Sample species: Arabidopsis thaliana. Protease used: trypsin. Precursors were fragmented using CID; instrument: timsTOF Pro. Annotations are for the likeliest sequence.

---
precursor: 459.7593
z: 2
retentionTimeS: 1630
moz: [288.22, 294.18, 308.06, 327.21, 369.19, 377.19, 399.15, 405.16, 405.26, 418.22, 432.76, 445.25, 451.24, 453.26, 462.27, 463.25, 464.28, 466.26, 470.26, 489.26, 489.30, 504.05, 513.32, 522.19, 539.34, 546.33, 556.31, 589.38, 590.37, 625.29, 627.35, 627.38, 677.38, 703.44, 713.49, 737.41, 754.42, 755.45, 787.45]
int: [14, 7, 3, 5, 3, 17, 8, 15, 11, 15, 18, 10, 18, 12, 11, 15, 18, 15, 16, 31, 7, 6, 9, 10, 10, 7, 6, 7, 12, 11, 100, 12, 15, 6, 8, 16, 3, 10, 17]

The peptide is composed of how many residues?
Peptide length = 7 residues.

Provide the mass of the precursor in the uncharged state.
917.504 Da; that is (m/z − 1.00728) times 2.

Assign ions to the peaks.
| m/z | ion |
|---|---|
| 294.18 | y2 |
| 464.28 | y4 |
| 627.35 | y5 |
| 755.45 | y6 |
| 451.24 | parent-NH3²⁺ |
| 462.27 | KYGL internal |

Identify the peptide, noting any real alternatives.
YKYGLFK
Certainty: fairly confident, 95%
Runners-up: none found

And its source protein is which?
Alpha-glucan phosphorylase 1 (PHS1, Q9LIB2), residues 230 to 236; it is shared, with other genes numbering 4.

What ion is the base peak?
The signal at m/z 627.35 is annotated y5: the last 5 residues (YGLFK), charge 1+.

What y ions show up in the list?
y2, y4, y5 and y6.